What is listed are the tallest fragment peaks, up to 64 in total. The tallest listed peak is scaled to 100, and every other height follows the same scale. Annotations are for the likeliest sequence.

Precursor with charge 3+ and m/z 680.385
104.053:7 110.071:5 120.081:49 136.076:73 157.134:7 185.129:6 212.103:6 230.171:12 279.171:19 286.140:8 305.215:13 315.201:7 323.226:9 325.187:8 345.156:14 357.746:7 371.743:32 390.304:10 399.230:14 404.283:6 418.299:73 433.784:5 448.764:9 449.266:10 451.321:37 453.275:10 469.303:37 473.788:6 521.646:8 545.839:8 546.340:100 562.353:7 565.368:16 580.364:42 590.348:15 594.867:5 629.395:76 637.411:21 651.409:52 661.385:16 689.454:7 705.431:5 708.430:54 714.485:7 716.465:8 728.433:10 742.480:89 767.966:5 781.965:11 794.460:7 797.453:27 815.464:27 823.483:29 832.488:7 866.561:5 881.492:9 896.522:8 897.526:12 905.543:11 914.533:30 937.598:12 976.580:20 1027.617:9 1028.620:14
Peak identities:
104.05: imm(M)
120.08: imm(F)
136.08: imm(Y)
305.22: tag ion
390.30: a1+
418.30: b1+
451.32: y1+
562.35: y2-H2O+
565.37: b2+
580.36: y2+
728.43: b3+
794.46: y4+
797.45: b4-H2O+
815.46: b4+
881.49: y5+
896.52: b5-H2O+
914.53: b5+
1027.62: b6+
Likeliest peptide: [+304.2071]-LFYSVLMSDVEK[+304.2071] [almost certain, 99%]
Mods: a TMTpro tag on the N-terminus and a TMTpro tag on K12; Molecular formula: C82[13C]14H153N15[15N]4O26S; Theoretical neutral mass: 2038.1306 Da; Intensity explained: 35%; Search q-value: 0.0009; Protein's organism: Mus musculus

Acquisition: The material is from Mus musculus. Sample details: material: heart. Digestion enzyme: trypsin. For these measurements the instrument was Orbitrap Fusion Lumos and fragmentation was done by HCD.